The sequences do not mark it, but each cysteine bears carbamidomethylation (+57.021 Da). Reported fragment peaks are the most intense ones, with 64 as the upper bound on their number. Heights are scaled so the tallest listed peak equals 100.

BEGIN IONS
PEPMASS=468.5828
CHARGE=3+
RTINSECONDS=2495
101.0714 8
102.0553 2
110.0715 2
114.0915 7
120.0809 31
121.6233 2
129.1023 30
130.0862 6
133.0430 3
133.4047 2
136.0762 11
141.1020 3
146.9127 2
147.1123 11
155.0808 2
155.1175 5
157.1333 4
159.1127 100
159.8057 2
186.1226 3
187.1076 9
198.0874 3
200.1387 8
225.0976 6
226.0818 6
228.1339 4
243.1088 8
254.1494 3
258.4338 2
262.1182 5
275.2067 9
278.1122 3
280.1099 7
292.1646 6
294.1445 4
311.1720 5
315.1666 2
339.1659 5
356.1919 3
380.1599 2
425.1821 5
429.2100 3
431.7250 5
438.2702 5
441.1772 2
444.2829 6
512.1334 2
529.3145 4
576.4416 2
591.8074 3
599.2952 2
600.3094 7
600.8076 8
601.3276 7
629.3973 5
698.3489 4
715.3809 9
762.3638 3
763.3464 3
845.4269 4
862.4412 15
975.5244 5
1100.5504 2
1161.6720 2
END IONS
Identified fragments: a_2 at 159.1127; imm(F) at 120.0809; y_1-H2O at 129.1023; y_6 at 862.4412; y_1 at 147.1123; imm(Y) at 136.0762; b_2 at 187.1076; y_2 at 275.2067; y_5 at 715.3809; internal QN at 243.1088; y_9-NH3++ at 600.8076; imm(Q) at 101.0714; internal VQ-CO at 200.1387; y_4 at 601.3276; internal YK at 292.1646; y_1-NH3 at 130.0862; internal FNY at 425.1821; internal FN at 262.1182; y_6++ at 431.7250; y_3 at 438.2702; y_7 at 975.5244; y_5-NH3 at 698.3489; internal VQ at 228.1339; y_6-NH3 at 845.4269; internal NY at 278.1122; internal QNI at 356.1919; b_4 at 429.2100; internal NYY at 441.1772; b_3 at 315.1666
Assignment: SVQNIFNYYKK (confidence 99%)
PTMs: none
Matched intensity: 72%
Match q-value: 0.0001
From protein: Transaldolase (ASPBRDRAFT_175619, A0A1L9ULK4)
Residues: 206-216
Organism: Aspergillus brasiliensis
Precursor neutral mass: 1402.727 Da
Residues the ladder does not order: S1-V2

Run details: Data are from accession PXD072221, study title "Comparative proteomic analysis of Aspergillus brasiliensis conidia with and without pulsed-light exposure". The biological material was derived from Aspergillus brasiliensis CBS 101740. Sample details: strain: CBS 101740; material: conidia; treatment: pulsed light; dose: 1.24 J/cm2. Peptides were produced with trypsin as the protease. Analysis was carried out on Q Exactive HF.